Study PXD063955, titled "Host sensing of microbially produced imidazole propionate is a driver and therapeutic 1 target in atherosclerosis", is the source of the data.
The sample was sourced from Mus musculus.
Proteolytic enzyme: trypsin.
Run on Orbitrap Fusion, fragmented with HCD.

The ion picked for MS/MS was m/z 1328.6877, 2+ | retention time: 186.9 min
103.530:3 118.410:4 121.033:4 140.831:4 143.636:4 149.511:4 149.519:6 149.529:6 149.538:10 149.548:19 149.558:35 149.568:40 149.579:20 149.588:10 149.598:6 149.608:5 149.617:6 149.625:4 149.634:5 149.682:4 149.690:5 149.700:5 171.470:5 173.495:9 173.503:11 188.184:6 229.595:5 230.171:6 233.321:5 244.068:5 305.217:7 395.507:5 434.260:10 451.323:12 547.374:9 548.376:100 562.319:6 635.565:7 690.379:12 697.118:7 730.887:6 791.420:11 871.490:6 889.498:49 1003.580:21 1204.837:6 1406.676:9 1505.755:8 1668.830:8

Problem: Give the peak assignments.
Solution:
451.32,y1 +K[+304.2071]
548.38,y2 +P
889.50,y5 +PED
434.26,b1 +[+304.2071]-E
562.32,b2 +Q
690.38,b4 +GA
791.42,b5 +T
1003.58,b7 +VL
1505.76,b12
1668.83,b13 +Y
871.49,y5-H2O
305.22,intact tag

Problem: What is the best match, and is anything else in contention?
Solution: [+304.2071]-EQGATVLC[+57.0215]GGEVYVPEDPK[+304.2071]
Confidence in the match: very likely
Other possibilities: none in contention

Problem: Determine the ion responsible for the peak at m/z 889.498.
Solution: That peak, m/z 889.498, is y5: the last 5 residues (PEDPK), charge 1+.

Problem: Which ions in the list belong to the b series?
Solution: b1, b2, b4, b5, b7, b12 and b13.

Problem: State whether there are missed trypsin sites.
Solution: Zero missed sites.

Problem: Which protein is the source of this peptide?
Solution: 4-trimethylaminobutyraldehyde dehydrogenase (Aldh9a1, Q9JLJ2), residues 348 to 366.